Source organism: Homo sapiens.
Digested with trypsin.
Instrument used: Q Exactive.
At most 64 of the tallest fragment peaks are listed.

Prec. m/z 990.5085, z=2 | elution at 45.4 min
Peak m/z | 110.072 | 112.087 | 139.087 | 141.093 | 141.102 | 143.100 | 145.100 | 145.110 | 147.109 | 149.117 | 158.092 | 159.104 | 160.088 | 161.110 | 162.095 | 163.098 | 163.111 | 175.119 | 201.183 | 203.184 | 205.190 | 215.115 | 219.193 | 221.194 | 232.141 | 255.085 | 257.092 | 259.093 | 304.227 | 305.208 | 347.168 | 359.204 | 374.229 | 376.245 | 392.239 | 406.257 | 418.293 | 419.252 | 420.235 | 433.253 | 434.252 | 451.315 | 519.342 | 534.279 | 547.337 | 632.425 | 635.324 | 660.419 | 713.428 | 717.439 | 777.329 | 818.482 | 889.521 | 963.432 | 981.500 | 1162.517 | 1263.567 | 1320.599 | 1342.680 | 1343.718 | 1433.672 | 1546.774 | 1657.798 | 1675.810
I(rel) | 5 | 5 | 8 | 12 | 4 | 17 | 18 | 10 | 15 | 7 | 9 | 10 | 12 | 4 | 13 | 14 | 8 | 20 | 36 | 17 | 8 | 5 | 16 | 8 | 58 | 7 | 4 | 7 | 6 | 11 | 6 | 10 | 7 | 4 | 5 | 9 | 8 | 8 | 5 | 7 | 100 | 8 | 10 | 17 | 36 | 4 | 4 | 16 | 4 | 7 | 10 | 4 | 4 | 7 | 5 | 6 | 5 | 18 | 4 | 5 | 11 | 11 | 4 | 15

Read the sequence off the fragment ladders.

Precursor (2+) at m/z 990.5085: neutral mass 1979.002 Da.

y ions in order from the C-terminus, measured from water plus a proton (19.018):
y1 175.119: +156.101 = R
y2 232.141: +57.022 = G
y3 347.168: +115.027 = D
y(n) 777.329: +430.161 = an unassigned stretch
y(n) 963.432: +186.103 = tentatively S + V, order unknown
y(n) 1162.517: +199.085 = tentatively A + Q, order unknown
y(n) 1263.567: +101.050 = T
y(n) 1320.599: +57.032 = G
y(n) 1433.672: +113.073 = L/I
y(n) 1546.774: +113.102 = L/I
From the end of the y ladder to the whole peptide (MH+): 433.24 = E with the terminal +304.21

The b series goes from the N-terminus, and its starting value is a proton (1.007):
b1 434.252: +433.245 = E with the terminal +304.21
b2 547.337: +113.085 = L/I
b3 660.419: +113.082 = L/I
b4 717.439: +57.020 = G
b5 818.482: +101.043 = T
b6 889.521: +71.039 = A

Joining the ladders at b 889.521 and y 963.432: 128.06 = Q

So far the sequence reads (itraq8)-ELLGTAQ[186.103][430.161]DGR, with masses in place of the unread parts. I and L are not distinguished.

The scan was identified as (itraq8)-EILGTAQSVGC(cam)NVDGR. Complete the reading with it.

186.103 Da is SV, whose residues add up to 186.100.
430.161 Da is GC(cam)NV, whose residues add up to 430.163.
The peptide's calculated mass is 1979.005 Da.

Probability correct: 99%
Fragment matches:
434.25 → b1
232.14 → y2
547.34 → b2
175.12 → y1
1320.60 → y13
660.42 → b3
1433.67 → y14
1546.77 → y15
519.34 → a2
777.33 → y7
406.26 → a1
158.09 → y1-NH3
717.44 → b4
963.43 → y9
1162.52 → y11
347.17 → y3
215.12 → y2-NH3
981.50 → prec-H2O²⁺
112.09 → immonium R-NH3
1263.57 → y12
818.48 → b5
632.43 → a3
889.52 → b6